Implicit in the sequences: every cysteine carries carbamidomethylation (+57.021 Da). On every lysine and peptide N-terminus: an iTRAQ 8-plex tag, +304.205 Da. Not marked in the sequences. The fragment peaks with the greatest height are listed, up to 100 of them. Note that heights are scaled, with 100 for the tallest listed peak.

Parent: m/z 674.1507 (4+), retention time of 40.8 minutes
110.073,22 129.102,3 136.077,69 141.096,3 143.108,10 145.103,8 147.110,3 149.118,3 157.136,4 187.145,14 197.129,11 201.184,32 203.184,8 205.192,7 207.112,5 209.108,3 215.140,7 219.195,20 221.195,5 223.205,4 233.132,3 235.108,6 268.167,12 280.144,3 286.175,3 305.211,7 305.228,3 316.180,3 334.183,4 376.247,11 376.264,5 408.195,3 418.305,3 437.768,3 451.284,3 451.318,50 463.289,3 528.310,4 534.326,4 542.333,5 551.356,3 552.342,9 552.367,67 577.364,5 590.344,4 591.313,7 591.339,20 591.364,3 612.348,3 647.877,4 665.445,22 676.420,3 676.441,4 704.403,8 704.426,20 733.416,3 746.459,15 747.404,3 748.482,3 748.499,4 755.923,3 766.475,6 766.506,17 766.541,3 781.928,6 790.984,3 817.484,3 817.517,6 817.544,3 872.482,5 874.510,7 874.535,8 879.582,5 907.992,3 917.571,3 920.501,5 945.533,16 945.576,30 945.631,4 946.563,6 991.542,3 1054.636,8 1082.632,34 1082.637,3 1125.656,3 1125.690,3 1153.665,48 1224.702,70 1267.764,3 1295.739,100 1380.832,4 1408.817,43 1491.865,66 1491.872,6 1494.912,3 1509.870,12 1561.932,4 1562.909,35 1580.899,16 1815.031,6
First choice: ASAGILGAHAAAITAYALTLTK (0.99)
Error: -0.0 ppm | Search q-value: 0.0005 | Protein match: C4a anaphylatoxin (A0ABI7YU38) | Protein positions: 1287-1308 | Organism: Felis catus | Residues whose order the peaks leave open: none
Peak annotations: H immonium (110.073) | Y immonium (136.077) | internal IT-CO (187.145) | internal IT-H2O (197.129) | internal AY-CO (207.112) | internal IT (215.140) | internal AY (235.108) | internal AIT-H2O (268.167) | internal AIT (286.175) | tag ion (305.211) | b1 (376.247) | y1 (451.318) | b2 (463.289) | b3 (534.326) | y2 (552.367) | b4 (591.339) | y3 (665.445) | b5 (704.426) | y4-H2O (748.482) | y4 (766.506) | b6 (817.517) | b16(2+) (872.482) | b7 (874.535) | y5 (879.582) | b17(2+) (907.992) | a8 (917.571) | b8 (945.576) | a9 (1054.636) | b9 (1082.632) | b10 (1153.665) | b11 (1224.702) | y9-H2O (1267.764) | b12 (1295.739) | y10-H2O (1380.832) | b13 (1408.817) | b14-H2O (1491.865) | b14 (1509.870) | b15-H2O (1562.909) | b15 (1580.899) | b17 (1815.031)

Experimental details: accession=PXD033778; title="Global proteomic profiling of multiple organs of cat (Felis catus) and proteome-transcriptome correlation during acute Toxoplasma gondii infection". The sample was taken from Felis catus. Sample conditions: time: 7 days post-infection. Enzymatic digestion was performed using trypsin. Instrument | TripleTOF 5600.